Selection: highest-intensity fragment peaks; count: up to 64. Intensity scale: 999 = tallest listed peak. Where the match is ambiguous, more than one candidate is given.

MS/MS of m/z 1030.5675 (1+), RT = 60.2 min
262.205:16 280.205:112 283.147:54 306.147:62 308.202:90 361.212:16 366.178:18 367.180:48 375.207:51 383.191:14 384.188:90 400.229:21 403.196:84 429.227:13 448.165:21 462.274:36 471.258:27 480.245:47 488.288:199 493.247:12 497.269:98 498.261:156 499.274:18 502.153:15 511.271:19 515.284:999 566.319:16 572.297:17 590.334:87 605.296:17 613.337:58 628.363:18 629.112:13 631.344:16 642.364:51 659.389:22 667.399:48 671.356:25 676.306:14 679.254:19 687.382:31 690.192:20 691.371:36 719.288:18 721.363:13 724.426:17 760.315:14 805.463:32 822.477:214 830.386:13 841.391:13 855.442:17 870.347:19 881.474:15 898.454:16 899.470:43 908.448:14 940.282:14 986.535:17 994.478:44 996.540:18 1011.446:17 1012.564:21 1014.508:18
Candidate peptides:
  [-17.0265]-QPPPLPGQTL, probability 99%
Elemental formula: C48H75N11O14; Protein match: Protein transport protein Sec24D (SEC24D, O94855); Position in protein: 207-216; Protein's organism: Homo sapiens; Measured neutral mass: 1029.560 Da
Peak identities:
306.147,b3
308.202,PPL internal
361.212,y3
375.207,a4
384.188,PGQT internal
403.196,b4
462.274,PPLPG internal
497.269,y5-H2O
515.284,y5
590.334,PPLPGQ internal
613.337,b6
628.363,y6
805.463,y8-NH3
822.477,y8
899.470,b9
1012.564,p-H2O

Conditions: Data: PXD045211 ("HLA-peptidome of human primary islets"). The material is from Homo sapiens. Experimental condition: material: pancreatic islets; clinical group: non-diabetic donor; treatment: none (untreated); extract: HLA class I-bound peptides (W6/32 immunoprecipitation). The peptides were measured without protease digestion. The instrument in this experiment was timsTOF SCP.